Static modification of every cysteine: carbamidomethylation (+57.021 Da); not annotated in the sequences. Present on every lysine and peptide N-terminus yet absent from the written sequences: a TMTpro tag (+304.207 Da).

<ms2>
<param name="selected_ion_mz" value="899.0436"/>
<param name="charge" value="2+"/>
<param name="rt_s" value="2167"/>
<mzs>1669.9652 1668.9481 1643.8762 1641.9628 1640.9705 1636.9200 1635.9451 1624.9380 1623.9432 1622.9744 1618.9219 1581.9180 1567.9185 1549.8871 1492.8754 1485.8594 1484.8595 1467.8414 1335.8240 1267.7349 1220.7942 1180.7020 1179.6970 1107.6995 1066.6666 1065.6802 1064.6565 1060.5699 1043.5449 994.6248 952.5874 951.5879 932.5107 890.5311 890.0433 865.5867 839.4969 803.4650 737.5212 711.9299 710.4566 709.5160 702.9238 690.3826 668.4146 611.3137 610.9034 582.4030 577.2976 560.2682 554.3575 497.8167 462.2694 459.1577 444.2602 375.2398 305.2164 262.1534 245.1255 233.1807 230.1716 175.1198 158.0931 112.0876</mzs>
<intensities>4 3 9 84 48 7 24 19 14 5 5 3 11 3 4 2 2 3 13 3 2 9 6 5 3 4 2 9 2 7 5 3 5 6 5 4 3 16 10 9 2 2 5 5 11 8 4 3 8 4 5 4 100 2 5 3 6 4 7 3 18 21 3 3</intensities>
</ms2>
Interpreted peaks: y(1) +R = 175.1198, y(2) +S = 262.1534, y(3) +I = 375.2398, y(4) +S = 462.2694, y(5) +D = 577.2976, y(6) +I = 690.3826, y(7) +L = 803.4650, y(8) +E = 932.5107, y(9) +Q = 1060.5699, b(1) +K = 737.5212, b(2) +Q = 865.5867, b(3) +E = 994.6248, b(4) +L = 1107.6995, b(5) +I = 1220.7942, b(5)++ = 610.9034, b(6) +D = 1335.8240, b(6)++ = 668.4146, b(7)++ +S = 711.9299, b(9) +IS = 1622.9744, y(1)-NH3 = 158.0931, y(2)-NH3 = 245.1255, y(4)-H2O = 444.2602, y(5)-NH3 = 560.2682, y(9)-NH3 = 1043.5449, b(7)-H2O++ = 702.9238, prec-H2O++ = 890.0433, prec-NH3++ = 890.5311, imm R-NH3 = 112.0876, tag ion = 305.2164
Hits:
1) KQELIDSISR | secure
Formula: C66[13C]14H139N17[15N]4O24 | Monoisotopic mass: 1796.0653 Da | Error: +4.1 ppm | Bond coverage: 9 of 9 | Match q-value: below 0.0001 | Protein: Protein Shroom2 (Shroom2, A2ALU4) | Species: Mus musculus | Precursor neutral mass: 1796.073 Da

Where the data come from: Taxon: Mus musculus. Experimental condition: material: medial prefrontal cortex. The digestion used trypsin. Measurements were performed with Orbitrap Fusion Lumos as the instrument.